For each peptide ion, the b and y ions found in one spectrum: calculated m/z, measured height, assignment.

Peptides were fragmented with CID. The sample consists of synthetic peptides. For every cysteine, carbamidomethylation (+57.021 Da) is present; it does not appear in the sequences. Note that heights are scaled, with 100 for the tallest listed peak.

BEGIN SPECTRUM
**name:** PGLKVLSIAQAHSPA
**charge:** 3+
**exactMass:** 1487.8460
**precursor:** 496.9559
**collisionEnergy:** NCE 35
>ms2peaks
MZ 155.081 abundance 2 annotation b2
MZ 187.108 abundance 18 annotation y2
MZ 268.166 abundance 4 annotation b3
MZ 274.140 abundance 12 annotation y3
MZ 304.710 abundance 6 annotation b6++
MZ 305.651 abundance 8 annotation y6++
MZ 341.169 abundance 30 annotation y7++
MZ 348.226 abundance 4 annotation b7++
MZ 396.261 abundance 25 annotation b4
MZ 397.711 abundance 7 annotation y8++
MZ 404.768 abundance 24 annotation b8++
MZ 411.199 abundance 8 annotation y4
MZ 440.287 abundance 27 annotation b9++
MZ 482.236 abundance 28 annotation y5
MZ 504.316 abundance 10 annotation b10++
MZ 539.835 abundance 3 annotation b11++
MZ 608.413 abundance 48 annotation b6
MZ 610.294 abundance 53 annotation y6
MZ 611.351 abundance 18 annotation y12++
MZ 651.880 abundance 100 annotation b13++
MZ 667.893 abundance 7 annotation y13++
MZ 681.331 abundance 58 annotation y7
MZ 695.445 abundance 23 annotation b7
MZ 696.404 abundance 25 annotation y14++
MZ 700.406 abundance 10 annotation b14++
MZ 794.416 abundance 4 annotation y8
MZ 808.529 abundance 26 annotation b8
MZ 879.566 abundance 7 annotation b9
MZ 881.448 abundance 5 annotation y9
END SPECTRUM

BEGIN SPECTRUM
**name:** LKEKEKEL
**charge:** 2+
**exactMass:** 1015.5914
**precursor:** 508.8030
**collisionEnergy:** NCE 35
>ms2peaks
MZ 242.186 abundance 9 annotation b2
MZ 371.229 abundance 4 annotation b3
MZ 378.734 abundance 4 annotation b6++
MZ 389.239 abundance 7 annotation y3
MZ 443.256 abundance 36 annotation b7++
MZ 452.261 abundance 31 annotation y7++
MZ 499.324 abundance 100 annotation b4
MZ 518.282 abundance 2 annotation y4
MZ 628.366 abundance 3 annotation b5
MZ 646.377 abundance 8 annotation y5
MZ 756.461 abundance 10 annotation b6
MZ 775.420 abundance 32 annotation y6
MZ 903.515 abundance 2 annotation y7
END SPECTRUM

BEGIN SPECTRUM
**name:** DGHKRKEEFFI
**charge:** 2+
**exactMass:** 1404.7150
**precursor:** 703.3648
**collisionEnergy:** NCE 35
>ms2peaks
MZ 279.170 abundance 3 annotation y2
MZ 310.115 abundance 3 annotation b3
MZ 426.239 abundance 3 annotation y3
MZ 438.210 abundance 2 annotation b4
MZ 484.764 abundance 4 annotation y7++
MZ 490.749 abundance 9 annotation b8++
MZ 548.811 abundance 2 annotation y8++
MZ 555.281 abundance 15 annotation y4
MZ 564.283 abundance 30 annotation b9++
MZ 594.311 abundance 5 annotation b5
MZ 617.341 abundance 6 annotation y9++
MZ 637.817 abundance 100 annotation b10++
MZ 645.851 abundance 70 annotation y10++
MZ 684.324 abundance 3 annotation y5
MZ 722.406 abundance 5 annotation b6
MZ 812.419 abundance 5 annotation y6
MZ 851.448 abundance 7 annotation b7
MZ 968.520 abundance 8 annotation y7
MZ 980.491 abundance 10 annotation b8
MZ 1096.615 abundance 5 annotation y8
MZ 1127.559 abundance 4 annotation b9
END SPECTRUM

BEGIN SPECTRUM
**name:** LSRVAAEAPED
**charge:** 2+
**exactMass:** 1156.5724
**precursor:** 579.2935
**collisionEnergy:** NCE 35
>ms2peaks
MZ 357.224 abundance 2 annotation b3
MZ 360.140 abundance 66 annotation y3
MZ 399.727 abundance 2 annotation b8++
MZ 431.177 abundance 29 annotation y4
MZ 448.253 abundance 10 annotation b9++
MZ 456.293 abundance 5 annotation b4
MZ 512.775 abundance 38 annotation b10++
MZ 522.751 abundance 3 annotation y10++
MZ 527.330 abundance 10 annotation b5
MZ 560.220 abundance 7 annotation y5
MZ 598.367 abundance 9 annotation b6
MZ 631.257 abundance 6 annotation y6
MZ 702.294 abundance 2 annotation y7
MZ 727.410 abundance 41 annotation b7
MZ 798.447 abundance 100 annotation b8
MZ 801.362 abundance 2 annotation y8
END SPECTRUM

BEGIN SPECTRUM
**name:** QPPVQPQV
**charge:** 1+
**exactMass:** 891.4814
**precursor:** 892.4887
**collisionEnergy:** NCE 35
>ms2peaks
MZ 343.198 abundance 100 annotation y3
MZ 422.240 abundance 10 annotation b4
MZ 471.256 abundance 8 annotation y4
MZ 550.298 abundance 29 annotation b5
MZ 647.351 abundance 1 annotation b6
MZ 667.377 abundance 32 annotation y6
MZ 764.430 abundance 8 annotation y7
MZ 775.410 abundance 4 annotation b7
END SPECTRUM

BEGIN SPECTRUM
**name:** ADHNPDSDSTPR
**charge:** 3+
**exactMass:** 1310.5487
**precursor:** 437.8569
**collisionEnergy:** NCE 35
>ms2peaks
MZ 175.119 abundance 3 annotation y1
MZ 230.629 abundance 9 annotation y4++
MZ 272.172 abundance 33 annotation y2
MZ 288.143 abundance 3 annotation y5++
MZ 324.130 abundance 3 annotation b3
MZ 325.630 abundance 88 annotation b6++
MZ 331.659 abundance 15 annotation y6++
MZ 369.146 abundance 33 annotation b7++
MZ 373.219 abundance 42 annotation y3
MZ 426.660 abundance 100 annotation b8++
MZ 460.251 abundance 85 annotation y4
MZ 470.176 abundance 30 annotation b9++
MZ 494.720 abundance 3 annotation y9++
MZ 520.699 abundance 12 annotation b10++
MZ 575.278 abundance 33 annotation y5
MZ 650.253 abundance 21 annotation b6
MZ 662.310 abundance 45 annotation y6
MZ 737.285 abundance 9 annotation b7
MZ 852.312 abundance 3 annotation b8
END SPECTRUM

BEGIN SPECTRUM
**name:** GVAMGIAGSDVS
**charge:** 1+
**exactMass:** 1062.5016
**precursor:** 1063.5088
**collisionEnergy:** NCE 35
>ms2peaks
MZ 529.280 abundance 4 annotation b6
MZ 535.236 abundance 8 annotation y6
MZ 600.317 abundance 14 annotation b7
MZ 648.320 abundance 2 annotation y7
MZ 657.339 abundance 5 annotation b8
MZ 705.341 abundance 3 annotation y8
MZ 744.371 abundance 5 annotation b9
MZ 836.382 abundance 9 annotation y9
MZ 859.398 abundance 26 annotation b10
MZ 907.419 abundance 12 annotation y10
MZ 958.466 abundance 100 annotation b11
END SPECTRUM